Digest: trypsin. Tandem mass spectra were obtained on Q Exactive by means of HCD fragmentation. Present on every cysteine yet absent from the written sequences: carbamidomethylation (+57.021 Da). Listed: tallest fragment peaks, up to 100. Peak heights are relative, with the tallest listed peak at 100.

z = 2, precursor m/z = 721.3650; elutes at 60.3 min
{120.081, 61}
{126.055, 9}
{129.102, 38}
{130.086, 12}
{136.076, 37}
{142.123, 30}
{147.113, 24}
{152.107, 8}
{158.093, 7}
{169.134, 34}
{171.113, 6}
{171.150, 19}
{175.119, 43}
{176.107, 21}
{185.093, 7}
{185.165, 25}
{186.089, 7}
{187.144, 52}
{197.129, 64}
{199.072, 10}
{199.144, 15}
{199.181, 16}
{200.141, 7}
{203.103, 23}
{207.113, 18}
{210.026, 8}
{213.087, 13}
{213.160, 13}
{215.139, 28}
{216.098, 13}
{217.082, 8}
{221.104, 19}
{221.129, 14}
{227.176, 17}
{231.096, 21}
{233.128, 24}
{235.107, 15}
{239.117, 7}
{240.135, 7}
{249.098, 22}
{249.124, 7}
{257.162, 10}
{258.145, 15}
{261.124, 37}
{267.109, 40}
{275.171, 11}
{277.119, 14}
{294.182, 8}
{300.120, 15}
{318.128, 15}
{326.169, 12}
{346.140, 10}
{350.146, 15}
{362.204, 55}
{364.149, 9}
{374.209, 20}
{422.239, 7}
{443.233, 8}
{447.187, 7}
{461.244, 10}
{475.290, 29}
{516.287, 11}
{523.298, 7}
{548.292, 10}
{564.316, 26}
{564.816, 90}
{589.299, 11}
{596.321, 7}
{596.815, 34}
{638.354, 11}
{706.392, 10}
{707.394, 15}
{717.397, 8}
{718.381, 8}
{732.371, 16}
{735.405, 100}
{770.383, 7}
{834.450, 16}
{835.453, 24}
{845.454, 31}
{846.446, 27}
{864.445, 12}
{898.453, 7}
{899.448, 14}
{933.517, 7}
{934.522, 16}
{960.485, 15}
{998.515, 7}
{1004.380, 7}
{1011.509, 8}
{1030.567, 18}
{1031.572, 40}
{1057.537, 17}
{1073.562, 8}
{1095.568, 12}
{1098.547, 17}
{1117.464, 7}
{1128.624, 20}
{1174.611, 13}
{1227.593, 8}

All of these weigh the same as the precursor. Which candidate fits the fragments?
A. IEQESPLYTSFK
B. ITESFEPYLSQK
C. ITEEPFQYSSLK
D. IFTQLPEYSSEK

Pick B, ITESFEPYLSQK.

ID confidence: almost certain
Ion assignments:
120.08  immonium F
129.10  y1-H2O
130.09  y1-NH3
136.08  immonium Y
147.11  y1
187.14  a2
197.13  b2-H2O
215.14  b2
257.16  y2-H2O
258.15  y2-NH3
275.17  y2
300.12  internal TES-H2O
318.13  internal TES
326.17  b3-H2O
346.14  internal ESF-H2O
362.20  y3
364.15  internal ESF
374.21  internal PYL
461.24  internal PYLS
475.29  y4
589.30  internal PYLSQ
638.35  y5
717.40  y6-H2O
718.38  y6-NH3
735.41  y6
864.45  y7
1011.51  y8
1098.55  y9
1227.59  y10